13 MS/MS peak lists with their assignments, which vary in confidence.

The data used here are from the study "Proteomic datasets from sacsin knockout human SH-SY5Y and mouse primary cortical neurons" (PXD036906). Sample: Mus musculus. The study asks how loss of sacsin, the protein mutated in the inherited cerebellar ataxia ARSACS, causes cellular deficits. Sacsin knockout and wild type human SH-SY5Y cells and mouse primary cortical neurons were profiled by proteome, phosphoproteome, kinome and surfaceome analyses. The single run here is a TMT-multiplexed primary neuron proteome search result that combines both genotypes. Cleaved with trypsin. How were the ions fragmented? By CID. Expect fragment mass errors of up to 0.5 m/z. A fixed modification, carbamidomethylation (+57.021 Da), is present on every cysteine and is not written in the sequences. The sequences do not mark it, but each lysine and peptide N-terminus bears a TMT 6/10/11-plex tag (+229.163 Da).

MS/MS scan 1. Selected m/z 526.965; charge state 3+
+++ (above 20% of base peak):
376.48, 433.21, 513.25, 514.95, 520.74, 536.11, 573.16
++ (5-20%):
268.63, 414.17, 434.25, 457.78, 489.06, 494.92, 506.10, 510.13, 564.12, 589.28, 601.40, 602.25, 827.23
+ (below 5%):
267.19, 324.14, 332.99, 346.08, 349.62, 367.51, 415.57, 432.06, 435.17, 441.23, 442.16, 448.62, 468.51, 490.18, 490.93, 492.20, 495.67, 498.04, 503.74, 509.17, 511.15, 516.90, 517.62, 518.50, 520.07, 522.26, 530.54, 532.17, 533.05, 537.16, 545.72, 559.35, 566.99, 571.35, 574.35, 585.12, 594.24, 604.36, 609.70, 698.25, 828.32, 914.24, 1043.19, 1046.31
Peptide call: IEILESECK - 99%
Modified residues: only the fixed ones; Backbone bonds with an ion: 5 of 8; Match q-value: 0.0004
Peak assignments:
* 536.11 = y2
* 268.63 = y2++
* 332.99 = y3++
* 376.48 = y4++
* 441.23 = y5++
* 698.25 = b4
* 827.23 = b5
* 414.17 = b5++
* 457.78 = b6++
* 602.25 = b8++
* 513.25 = b7-H2O++
* 520.74 = prec-H2O+++
* 537.16 = y2 iso1
* 828.32 = b5 iso1

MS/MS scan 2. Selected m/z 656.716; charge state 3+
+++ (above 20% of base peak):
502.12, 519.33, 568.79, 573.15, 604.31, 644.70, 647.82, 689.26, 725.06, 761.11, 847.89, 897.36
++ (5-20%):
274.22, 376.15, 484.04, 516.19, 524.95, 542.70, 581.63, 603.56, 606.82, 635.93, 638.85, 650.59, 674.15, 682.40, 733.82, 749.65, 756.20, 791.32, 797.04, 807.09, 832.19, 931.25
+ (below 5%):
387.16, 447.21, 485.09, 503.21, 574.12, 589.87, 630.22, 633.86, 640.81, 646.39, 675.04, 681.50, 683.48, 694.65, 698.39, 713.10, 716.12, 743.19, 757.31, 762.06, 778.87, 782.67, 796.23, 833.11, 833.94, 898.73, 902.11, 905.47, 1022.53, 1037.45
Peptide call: LGNELPLAVASTADLVR - 90%
Modified residues: only the fixed ones; Backbone bonds with an ion: 10 of 16; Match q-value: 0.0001
Peak assignments:
* 387.16 = y3
* 502.12 = y4
* 573.15 = y5
* 674.15 = y6
* 761.11 = y7
* 832.19 = y8
* 931.25 = y9
* 606.82 = y12++
* 756.20 = b5
* 1037.45 = b8
* 519.33 = b8++
* 568.79 = b9++
* 604.31 = b10++
* 647.82 = b11++
* 698.39 = b12++
* 733.82 = b13++
* 791.32 = b14++
* 847.89 = b15++
* 897.36 = b16++
* 484.04 = y4-H2O
* 743.19 = y7-H2O
* 638.85 = b11-H2O++
* 689.26 = b12-H2O++
* 650.59 = prec-H2O+++
* 503.21 = y4 iso1
* 574.12 = y5 iso1
* 675.04 = y6 iso1
* 757.31 = b5 iso1
* 762.06 = y7 iso1
* 833.11 = y8 iso1

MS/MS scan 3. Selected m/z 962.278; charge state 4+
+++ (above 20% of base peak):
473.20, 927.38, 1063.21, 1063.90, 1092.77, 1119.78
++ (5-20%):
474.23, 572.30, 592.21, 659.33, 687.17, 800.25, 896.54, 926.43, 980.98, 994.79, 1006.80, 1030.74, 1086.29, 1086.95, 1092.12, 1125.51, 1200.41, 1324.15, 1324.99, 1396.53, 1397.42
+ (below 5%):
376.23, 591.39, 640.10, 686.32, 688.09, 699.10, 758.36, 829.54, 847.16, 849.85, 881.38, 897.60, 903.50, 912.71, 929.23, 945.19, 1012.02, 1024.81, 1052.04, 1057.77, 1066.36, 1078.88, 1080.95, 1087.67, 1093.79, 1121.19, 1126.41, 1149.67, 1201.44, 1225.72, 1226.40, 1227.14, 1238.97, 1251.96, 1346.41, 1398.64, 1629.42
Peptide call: GGEDVPLDSTPVPAQLSQNLEVAAATQVAVSVPK - 90%
Modified residues: only the fixed ones; Backbone bonds with an ion: 8 of 33; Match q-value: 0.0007
Peak assignments:
* 376.23 = y1
* 572.30 = y3
* 659.33 = y4
* 758.36 = y5
* 829.54 = y6
* 1225.72 = y22++
* 1324.15 = y24++
* 687.17 = b5
* 1200.41 = b10
* 1396.53 = b12
* 473.20 = y2 or b3
* 688.09 = b5 iso1
* 1201.44 = b10 iso1
* 1397.42 = b12 iso1

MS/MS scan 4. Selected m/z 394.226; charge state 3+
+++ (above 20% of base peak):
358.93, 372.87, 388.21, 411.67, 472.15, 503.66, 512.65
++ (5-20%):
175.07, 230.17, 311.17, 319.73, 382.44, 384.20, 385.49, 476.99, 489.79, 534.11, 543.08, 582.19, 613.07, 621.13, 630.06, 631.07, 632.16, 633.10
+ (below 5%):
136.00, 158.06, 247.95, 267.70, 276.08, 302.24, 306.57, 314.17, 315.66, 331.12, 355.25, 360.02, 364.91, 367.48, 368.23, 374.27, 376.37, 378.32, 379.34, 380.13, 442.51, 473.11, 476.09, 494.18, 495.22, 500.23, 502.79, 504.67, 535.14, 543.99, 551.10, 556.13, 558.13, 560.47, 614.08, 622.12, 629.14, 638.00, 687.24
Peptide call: ELASGYRR - 99%
Modified residues: only the fixed ones; Backbone bonds with an ion: 6 of 7; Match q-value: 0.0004
Peak assignments:
* 175.07 = y1
* 551.10 = y4
* 276.08 = y4++
* 638.00 = y5
* 411.67 = y7++
* 358.93 = b1
* 472.15 = b2
* 543.08 = b3
* 630.06 = b4
* 687.24 = b5
* 503.66 = b7++
* 534.11 = y4-NH3
* 621.13 = y5-NH3
* 388.21 = prec-H2O+++
* 360.02 = b1 iso1
* 473.11 = b2 iso1
* 535.14 = y4-NH3 iso1
* 543.99 = b3 iso1
* 622.12 = y5-NH3 iso1

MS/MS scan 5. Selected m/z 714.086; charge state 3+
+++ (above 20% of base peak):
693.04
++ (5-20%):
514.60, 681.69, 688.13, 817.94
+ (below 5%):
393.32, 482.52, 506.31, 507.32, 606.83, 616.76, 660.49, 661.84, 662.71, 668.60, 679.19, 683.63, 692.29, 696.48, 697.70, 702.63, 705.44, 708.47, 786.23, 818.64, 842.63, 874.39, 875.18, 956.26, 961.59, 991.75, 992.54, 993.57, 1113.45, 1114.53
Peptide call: YLPGPLQDM(ox)FKK - 90%
Modified residues: oxidation on M9; Backbone bonds with an ion: 2 of 11; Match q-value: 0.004
Peak assignments:
* 514.60 = y4++
* 817.94 = y10++
* 506.31 = b2
* 1113.45 = b8
* 683.63 = y7-H2O++
* 507.32 = b2 iso1
* 1114.53 = b8 iso1

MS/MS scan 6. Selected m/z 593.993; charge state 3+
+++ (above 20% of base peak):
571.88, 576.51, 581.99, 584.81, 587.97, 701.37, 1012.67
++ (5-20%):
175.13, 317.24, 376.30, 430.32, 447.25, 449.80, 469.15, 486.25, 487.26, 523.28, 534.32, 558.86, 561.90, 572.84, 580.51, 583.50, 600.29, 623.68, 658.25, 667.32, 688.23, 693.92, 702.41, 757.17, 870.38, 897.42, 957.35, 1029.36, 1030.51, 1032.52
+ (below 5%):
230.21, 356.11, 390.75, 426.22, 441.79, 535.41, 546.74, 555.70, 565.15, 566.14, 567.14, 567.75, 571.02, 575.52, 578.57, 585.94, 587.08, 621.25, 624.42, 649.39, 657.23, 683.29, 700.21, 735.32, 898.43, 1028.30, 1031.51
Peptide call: DASGQPIFNSSAK - 90%
Modified residues: only the fixed ones; Backbone bonds with an ion: 7 of 12; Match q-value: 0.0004
Peak assignments:
* 376.30 = y1
* 447.25 = y2
* 534.32 = y3
* 621.25 = y4
* 735.32 = y5
* 441.79 = y6++
* 546.74 = y8++
* 688.23 = b5
* 449.80 = b7++
* 523.28 = b8++
* 623.68 = b10++
* 667.32 = b11++
* 430.32 = y2-NH3
* 658.25 = b11-H2O++
* 693.92 = b12-H2O++
* 317.24 = a1
* 587.97 = prec-H2O+++
* 535.41 = y3 iso1

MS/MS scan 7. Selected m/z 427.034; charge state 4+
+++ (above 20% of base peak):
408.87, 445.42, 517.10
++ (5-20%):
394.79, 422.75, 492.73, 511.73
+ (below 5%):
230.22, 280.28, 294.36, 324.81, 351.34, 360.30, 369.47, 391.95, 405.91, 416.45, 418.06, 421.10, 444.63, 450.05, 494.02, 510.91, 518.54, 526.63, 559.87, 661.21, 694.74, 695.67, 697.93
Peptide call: KNDGVKK - 95%
Modified residues: only the fixed ones; Backbone bonds with an ion: 2 of 6; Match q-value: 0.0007
Peak assignments:
* 445.42 = y4++
* 559.87 = y6++
* 408.87 = b3++
* 422.75 = prec-H2O++++

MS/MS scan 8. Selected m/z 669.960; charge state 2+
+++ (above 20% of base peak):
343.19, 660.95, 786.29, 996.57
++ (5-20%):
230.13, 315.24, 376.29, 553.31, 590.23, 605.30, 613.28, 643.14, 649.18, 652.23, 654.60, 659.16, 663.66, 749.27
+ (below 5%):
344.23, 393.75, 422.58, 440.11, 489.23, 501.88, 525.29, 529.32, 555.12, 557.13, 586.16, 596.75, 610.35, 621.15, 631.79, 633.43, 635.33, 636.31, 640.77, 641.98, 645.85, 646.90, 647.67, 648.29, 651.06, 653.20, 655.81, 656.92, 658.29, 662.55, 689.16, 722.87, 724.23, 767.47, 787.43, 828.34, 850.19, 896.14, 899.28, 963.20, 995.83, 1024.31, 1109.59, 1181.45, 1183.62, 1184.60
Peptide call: LPLPVTIK - 99%
Modified residues: only the fixed ones; Backbone bonds with an ion: 6 of 7; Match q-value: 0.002
Peak assignments:
* 376.29 = y1
* 489.23 = y2
* 590.23 = y3
* 786.29 = y5
* 996.57 = y7
* 343.19 = b1
* 440.11 = b2
* 553.31 = b3
* 749.27 = b5
* 315.24 = a1
* 525.29 = a3
* 660.95 = prec-H2O++
* 787.43 = y5 iso1

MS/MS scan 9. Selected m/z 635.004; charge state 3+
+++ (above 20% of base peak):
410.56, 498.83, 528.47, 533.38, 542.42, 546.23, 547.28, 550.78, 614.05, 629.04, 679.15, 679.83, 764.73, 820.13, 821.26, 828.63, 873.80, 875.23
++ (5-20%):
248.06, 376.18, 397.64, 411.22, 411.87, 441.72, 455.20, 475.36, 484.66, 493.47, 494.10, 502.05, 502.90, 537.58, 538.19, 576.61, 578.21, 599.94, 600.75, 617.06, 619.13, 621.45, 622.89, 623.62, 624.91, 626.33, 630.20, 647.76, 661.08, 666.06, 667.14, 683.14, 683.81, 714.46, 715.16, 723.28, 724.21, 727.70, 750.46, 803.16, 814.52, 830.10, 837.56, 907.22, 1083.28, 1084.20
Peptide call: QTSGSFASAAAFGDK - 40%; GYYSERDAADAVK - 30%; anything else - 30%
More than one peptide fits the precursor and some of the fragments.
Peak assignments for the first candidate:
* 376.18 = y1
* 679.83 = y12++
* 723.28 = y13++
* 546.23 = b3
* 455.20 = y7++ or b7++
* 764.73 = b14++ or y14-H2O++
* 837.56 = y6 or b6
* 629.04 = prec-H2O+++
* 547.28 = b3 iso1

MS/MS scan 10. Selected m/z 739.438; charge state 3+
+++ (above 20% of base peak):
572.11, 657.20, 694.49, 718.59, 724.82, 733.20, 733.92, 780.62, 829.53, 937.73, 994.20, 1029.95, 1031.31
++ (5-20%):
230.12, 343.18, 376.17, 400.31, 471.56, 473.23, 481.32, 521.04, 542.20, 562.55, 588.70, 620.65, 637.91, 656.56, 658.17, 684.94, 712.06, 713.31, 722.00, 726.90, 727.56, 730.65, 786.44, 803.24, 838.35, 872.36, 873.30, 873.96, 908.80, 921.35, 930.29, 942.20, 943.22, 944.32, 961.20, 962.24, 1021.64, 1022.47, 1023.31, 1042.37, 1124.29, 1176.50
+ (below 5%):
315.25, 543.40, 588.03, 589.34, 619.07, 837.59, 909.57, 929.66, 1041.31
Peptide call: IGAADGDLVTLGTTIGRK - 99%
Modified residues: only the fixed ones; Backbone bonds with an ion: 11 of 17; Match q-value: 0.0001
Peak assignments:
* 376.17 = y1
* 589.34 = y3
* 481.32 = y7++
* 588.70 = y9++
* 637.91 = y10++
* 694.49 = y11++
* 780.62 = y13++
* 838.35 = y14++
* 873.96 = y15++
* 937.73 = y17++
* 343.18 = b1
* 400.31 = b2
* 542.20 = b4
* 829.53 = b7
* 942.20 = b8
* 1041.31 = b9
* 921.35 = b17++
* 786.44 = y5-NH3
* 315.25 = a1
* 572.11 = b10++ or y3-NH3
* 657.20 = b5 or b12++
* 943.22 = b8 iso1

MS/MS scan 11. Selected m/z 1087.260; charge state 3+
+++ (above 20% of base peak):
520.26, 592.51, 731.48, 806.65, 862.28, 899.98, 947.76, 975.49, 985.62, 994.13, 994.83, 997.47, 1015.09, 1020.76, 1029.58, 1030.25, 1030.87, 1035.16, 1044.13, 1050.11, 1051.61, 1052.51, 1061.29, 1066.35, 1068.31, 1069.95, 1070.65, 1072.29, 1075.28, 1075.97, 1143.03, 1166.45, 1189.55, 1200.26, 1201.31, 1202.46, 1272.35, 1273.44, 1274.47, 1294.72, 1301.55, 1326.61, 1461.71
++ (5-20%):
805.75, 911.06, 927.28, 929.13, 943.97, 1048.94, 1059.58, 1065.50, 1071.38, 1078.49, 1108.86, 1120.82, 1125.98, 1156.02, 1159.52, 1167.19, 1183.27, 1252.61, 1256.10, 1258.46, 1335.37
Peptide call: FYYQALSVAPQIGMPFNQLGTLAGSK - 90%
Modified residues: only the fixed ones; Backbone bonds with an ion: 7 of 25; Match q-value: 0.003
Peak assignments:
* 520.26 = y3
* 862.28 = y7
* 975.49 = y8
* 1461.71 = y12
* 731.48 = y12++
* 994.83 = y17++
* 1030.25 = y18++
* 1201.31 = b8
* 1272.35 = b9
* 899.98 = b14++
* 1143.03 = b18++
* 1335.37 = b22++
* 1069.95 = b17-H2O++
* 1202.46 = b8 iso1
* 1273.44 = b9 iso1

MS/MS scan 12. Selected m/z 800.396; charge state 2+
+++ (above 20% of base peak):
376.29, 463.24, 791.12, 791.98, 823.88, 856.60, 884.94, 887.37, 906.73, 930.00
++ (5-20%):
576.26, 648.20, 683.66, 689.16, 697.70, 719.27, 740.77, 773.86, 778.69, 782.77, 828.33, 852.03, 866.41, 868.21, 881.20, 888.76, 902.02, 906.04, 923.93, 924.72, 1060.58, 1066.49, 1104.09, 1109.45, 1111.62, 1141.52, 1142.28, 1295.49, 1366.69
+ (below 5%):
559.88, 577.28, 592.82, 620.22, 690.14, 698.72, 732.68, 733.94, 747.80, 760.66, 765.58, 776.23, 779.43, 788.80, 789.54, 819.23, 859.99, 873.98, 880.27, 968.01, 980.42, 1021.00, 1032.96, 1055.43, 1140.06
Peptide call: LNYVFNEGEANT - 99%
Modified residues: only the fixed ones; Backbone bonds with an ion: 3 of 11; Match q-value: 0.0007
Peak assignments:
* 866.41 = b5
* 1109.45 = b7
* 1366.69 = b10
* 791.12 = prec-H2O++

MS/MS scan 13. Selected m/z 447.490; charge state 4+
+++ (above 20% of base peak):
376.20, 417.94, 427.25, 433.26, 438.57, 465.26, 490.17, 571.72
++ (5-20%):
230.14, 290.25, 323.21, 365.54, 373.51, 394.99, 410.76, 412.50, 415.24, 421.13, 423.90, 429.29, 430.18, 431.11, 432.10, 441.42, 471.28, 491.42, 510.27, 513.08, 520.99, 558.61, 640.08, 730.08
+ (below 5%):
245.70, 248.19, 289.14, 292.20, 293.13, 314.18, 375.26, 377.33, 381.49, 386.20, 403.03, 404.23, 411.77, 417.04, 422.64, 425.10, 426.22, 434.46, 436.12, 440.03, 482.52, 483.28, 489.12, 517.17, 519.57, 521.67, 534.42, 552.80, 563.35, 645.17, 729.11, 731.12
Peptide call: ADTQTYQPYNK - 90%
Modified residues: only the fixed ones; Backbone bonds with an ion: 3 of 10; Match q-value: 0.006
Peak assignments:
* 376.20 = y1
* 490.17 = y2
* 571.72 = y7++
* 377.33 = y1 iso1